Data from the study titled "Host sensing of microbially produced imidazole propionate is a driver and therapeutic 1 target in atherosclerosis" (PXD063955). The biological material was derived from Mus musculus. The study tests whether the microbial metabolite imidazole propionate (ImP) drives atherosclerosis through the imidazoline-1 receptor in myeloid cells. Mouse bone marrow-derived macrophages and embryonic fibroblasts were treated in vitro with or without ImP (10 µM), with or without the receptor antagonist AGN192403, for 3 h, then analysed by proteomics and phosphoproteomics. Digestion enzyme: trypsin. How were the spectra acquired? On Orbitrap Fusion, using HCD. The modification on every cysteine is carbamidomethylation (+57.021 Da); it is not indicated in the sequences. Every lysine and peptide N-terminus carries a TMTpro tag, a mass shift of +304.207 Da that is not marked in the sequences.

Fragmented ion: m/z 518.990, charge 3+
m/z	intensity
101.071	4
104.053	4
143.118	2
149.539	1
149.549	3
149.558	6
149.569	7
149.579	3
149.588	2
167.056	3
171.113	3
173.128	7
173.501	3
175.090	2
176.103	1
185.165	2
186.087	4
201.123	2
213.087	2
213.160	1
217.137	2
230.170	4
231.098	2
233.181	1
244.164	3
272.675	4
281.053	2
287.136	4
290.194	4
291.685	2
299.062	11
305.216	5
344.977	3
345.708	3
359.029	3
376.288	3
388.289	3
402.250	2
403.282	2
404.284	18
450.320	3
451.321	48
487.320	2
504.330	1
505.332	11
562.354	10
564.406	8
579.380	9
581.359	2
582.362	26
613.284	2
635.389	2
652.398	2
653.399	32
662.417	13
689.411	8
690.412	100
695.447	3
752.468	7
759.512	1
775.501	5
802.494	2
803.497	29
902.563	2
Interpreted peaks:
m/z 451.321: y1
m/z 582.362: y2
m/z 291.685: y2++
m/z 653.399: y3
m/z 752.468: y4
m/z 404.284: b1
m/z 505.332: b2
m/z 562.354: b3
m/z 690.412: b4
m/z 803.497: b5
m/z 902.563: b6
m/z 635.389: y3-H2O
m/z 487.320: b2-H2O
m/z 376.288: a1
m/z 662.417: a4
m/z 775.501: a5
m/z 143.118: internal VA-CO
m/z 171.113: internal VA
m/z 185.165: internal IV-CO
m/z 186.087: internal GQ
m/z 213.160: internal IV
m/z 287.136: internal TGQ
m/z 101.071: imm(Q)
m/z 104.053: imm(M)
m/z 305.216: intact tag
Putative peptide: VTGQIVAMK, 0.99
Mods: only the fixed ones; Theoretical neutral mass: 1553.9460 Da; Matched intensity: 72%; Cleavages seen: 8 of 8; Source protein: Cyclin-dependent kinase 1 (Cdk1, P11440); Position in protein: 25-33; Organism: Mus musculus